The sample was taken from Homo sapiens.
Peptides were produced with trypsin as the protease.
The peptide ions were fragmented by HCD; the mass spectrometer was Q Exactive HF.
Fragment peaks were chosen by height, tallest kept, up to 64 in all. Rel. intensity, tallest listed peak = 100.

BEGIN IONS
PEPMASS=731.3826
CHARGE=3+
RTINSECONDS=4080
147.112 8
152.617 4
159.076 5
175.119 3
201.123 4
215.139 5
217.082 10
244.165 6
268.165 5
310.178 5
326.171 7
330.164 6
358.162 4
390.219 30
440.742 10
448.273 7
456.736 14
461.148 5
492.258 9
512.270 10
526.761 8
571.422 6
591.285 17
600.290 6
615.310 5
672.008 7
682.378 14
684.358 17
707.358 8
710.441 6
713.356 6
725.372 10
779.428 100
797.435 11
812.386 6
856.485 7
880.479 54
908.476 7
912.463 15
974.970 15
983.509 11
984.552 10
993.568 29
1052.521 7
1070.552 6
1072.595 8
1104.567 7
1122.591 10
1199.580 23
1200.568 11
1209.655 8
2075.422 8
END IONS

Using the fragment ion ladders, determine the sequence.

The precursor at m/z 731.3826 with charge 3+ has a neutral mass of 2191.126 Da.

y series, C-terminal end first, starting from the mass of water plus a proton (19.018):
y1 147.112: +128.094 = K
y2 310.178: +163.066 = Y
y4 512.270: +202.092 = a gap that fits A + M, or C + V, or T + T (order open)
y6 682.378: +170.108 = a gap that fits A + V, or G + L/I (order open)
y7 779.428: +97.050 = P
y8 880.479: +101.051 = T
y9 993.568: +113.089 = L/I
y10 1122.591: +129.023 = E
Intact peptide (MH+) less the final y ion: 1069.54 = a gap (residues unknown)

b series, N-terminal end first, starting from the mass of a proton (1.007):
b? 684.358: +683.351 = a gap (residues unknown)
b? 797.435: +113.077 = L/I
b? 912.463: +115.028 = D
b? 983.509: +71.046 = A
b? 1070.552: +87.043 = S
b? 1199.580: +129.028 = E

Result: [gap 683.351]LDASELTP[gap 170.108][gap 202.092]YK, incomplete where a mass is shown. L = Leu or Ile.

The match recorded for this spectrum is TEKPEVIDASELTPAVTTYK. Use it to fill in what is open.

- TEKPEV: calculated 683.349, observed 683.351
- AV: calculated 170.106, observed 170.108
- TT: calculated 202.095, observed 202.092
The whole peptide comes to 2191.126 Da, against 2191.126 measured.

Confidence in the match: near certain
Assigned peaks: 147.11 (y1); 159.08 (internal AS); 201.12 (internal VT); 215.14 (internal LT); 217.08 (internal SE); 268.17 (internal PAV); 310.18 (y2); 326.17 (internal PEV); 330.16 (internal SEL); 390.22 (y7(2+)); 440.74 (y8(2+)); 456.74 (b8(2+)); 492.26 (b9(2+)); 512.27 (y4); 526.76 (b10-18(2+)); 591.29 (b11-18(2+)); 600.29 (b11(2+)); 682.38 (y6); 684.36 (b6); 707.36 (b13(2+)); 725.37 (parent-18(3+)); 779.43 (y7); 797.44 (b7); 880.48 (y8); 908.48 (y17-18(2+)); 912.46 (b8); 983.51 (b9); 993.57 (y9); 1052.52 (b10-18); 1070.55 (b10); 1122.59 (y10); 1199.58 (b11); 1209.66 (y11)